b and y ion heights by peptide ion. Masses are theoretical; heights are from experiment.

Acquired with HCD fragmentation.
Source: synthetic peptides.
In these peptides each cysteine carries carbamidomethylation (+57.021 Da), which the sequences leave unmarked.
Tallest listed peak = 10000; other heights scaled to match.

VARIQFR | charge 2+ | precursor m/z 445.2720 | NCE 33
171.1128   2142 (b2) | 175.1190   10000 (y1) | 284.6819   306 (b5^2+) | 322.1874   1224 (y2) | 327.2139   2347 (b3) | 360.2192   919 (y5^2+) |
395.7378   1021 (y6^2+) | 440.2980   816 (b4) | 450.2459   2551 (y3) | 563.3300   5308 (y4) | 568.3566   3979 (b5) | 715.4250   2142 (b6)

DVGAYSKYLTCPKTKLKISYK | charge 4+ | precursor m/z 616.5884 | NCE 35
147.1128   10000 (y1) | 199.1077   500 (y3^2+) | 215.1026   7002 (b2) | 272.1241   2700 (b3) | 310.1761   1899 (y2) | 343.1612   500 (b4) |
397.2082   2400 (y3) | 442.7111   200 (b8^2+) | 490.8106   400 (y8^2+) | 499.2531   300 (b9^2+) | 506.2245   200 (b5) | 510.2922   1300 (y4) |
554.8581   300 (y9^2+) | 603.3845   2800 (y10^2+) | 624.3656   900 (y15^3+) | 638.3872   900 (y5) | 653.3763   1100 (y16^3+) | 683.3998   1600 (y11^2+) |
707.7307   2200 (y17^3+) | 731.4098   1200 (y18^3+) | 733.9236   2000 (y12^2+) | 750.4169   8301 (y19^3+) | 790.4656   2000 (y13^2+) | 871.9973   3899 (y14^2+) |
879.5662   600 (y7) | 936.0448   800 (y15^2+) | 979.5608   1700 (y16^2+) | 1205.7616   600 (y10)

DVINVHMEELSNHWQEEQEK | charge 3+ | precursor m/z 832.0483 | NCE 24
147.1128   800 (y1) | 215.1026   3101 (b2) | 276.1554   800 (y2) | 328.1867   1600 (b3) | 442.2296   1100 (b4) | 541.2980   1400 (b5) |
557.2516   1100 (y8^2+) | 678.3569   1100 (b6) | 759.8539   1600 (b13^2+) | 778.8524   700 (y12^2+) | 790.3577   1300 (y6) | 843.3737   800 (y13^2+) |
852.8936   1400 (b14^2+) | 908.8940   2700 (y14^2+) | 916.9229   800 (b15^2+) | 976.4371   2600 (y7) | 977.4234   10000 (y15^2+) | 1026.9576   1400 (y16^2+) |
1045.9655   1100 (b17^2+) | 1067.4827   1400 (b9) | 1083.9791   4600 (y17^2+) | 1140.5211   2300 (y18^2+) | 1174.5160   1000 (b19^2+)

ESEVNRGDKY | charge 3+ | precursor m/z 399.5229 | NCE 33
182.0812   10000 (y1) | 217.0819   2793 (b2) | 310.1761   3235 (y2) | 319.6665   1177 (y5^2+) | 376.6879   8384 (y6^2+) | 426.2221   9263 (y7^2+) |
444.1963   1471 (b8^2+) | 490.7434   3381 (y8^2+) | 508.2438   735 (b9^2+) | 534.2595   1323 (y9^2+) | 638.3256   883 (y5) | 752.3686   4265 (y6) |
851.4370   2059 (y7)

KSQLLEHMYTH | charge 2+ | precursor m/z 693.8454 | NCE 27
156.0768   10000 (y1) | 257.1244   964 (y2) | 418.7349   120 (b7^2+) | 420.1878   361 (y3) | 457.2769   241 (b4) | 484.2551   241 (b8^2+) |
551.2283   241 (y4) | 570.3610   241 (b5) | 586.2819   241 (y9^2+) | 629.7979   723 (y10^2+) | 699.4036   241 (b6) | 817.3298   482 (y6) |
836.4625   241 (b7) | 930.4138   482 (y7) | 967.5030   361 (b8) | 1043.4979   241 (y8) | 1130.5663   482 (b9) | 1231.6140   602 (b10) |
1258.5885   241 (y10)

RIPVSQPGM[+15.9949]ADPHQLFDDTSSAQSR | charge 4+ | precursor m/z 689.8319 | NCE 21
184.1263   521 (b3^2+) | 233.6604   417 (b4^2+) | 262.1510   312 (y2) | 270.1924   729 (b2) | 274.6430   312 (y5^2+) | 277.1765   417 (b5^2+) |
318.1590   625 (y6^2+) | 341.2057   625 (b6^2+) | 368.6828   312 (y7^2+) | 389.7321   208 (b7^2+) | 390.2096   729 (y3) | 418.2429   729 (b8^2+) |
426.1963   104 (y8^2+) | 461.2467   1250 (y4) | 466.3136   2188 (b4) | 491.7606   938 (b9^2+) | 527.2791   417 (b10^2+) | 548.2787   2605 (y5) |
548.6156   104 (b15^3+) | 553.3456   938 (b5) | 557.2440   104 (y10^2+) | 584.7926   521 (b11^2+) | 635.3107   2812 (y6) | 635.9807   104 (b17^3+) |
674.3231   833 (b18^3+) | 681.4042   8228 (b6) | 692.6411   10000 (y19^3+) | 708.0056   2084 (b19^3+) | 735.3273   104 (y20^3+) | 736.3584   729 (y7) |
765.8777   104 (b14^2+) | 794.8712   3958 (y14^2+) | 822.4197   729 (b15^2+) | 835.4785   208 (b8) | 851.3854   417 (y8) | 852.3846   625 (y15^2+) |
887.9032   1042 (y16^2+) | 895.9540   625 (b16^2+) | 953.4674   521 (b17^2+) | 961.4209   833 (y17^2+) | 966.4123   521 (y9) | 989.9316   625 (y18^2+) |
1010.9809   1042 (b18^2+) | 1038.4580   5522 (y19^2+) | 1061.5048   521 (b19^2+) | 1105.0208   208 (b20^2+) | 1113.4807   208 (y10) | 1168.5779   208 (b11) |
1588.7350   104 (y14)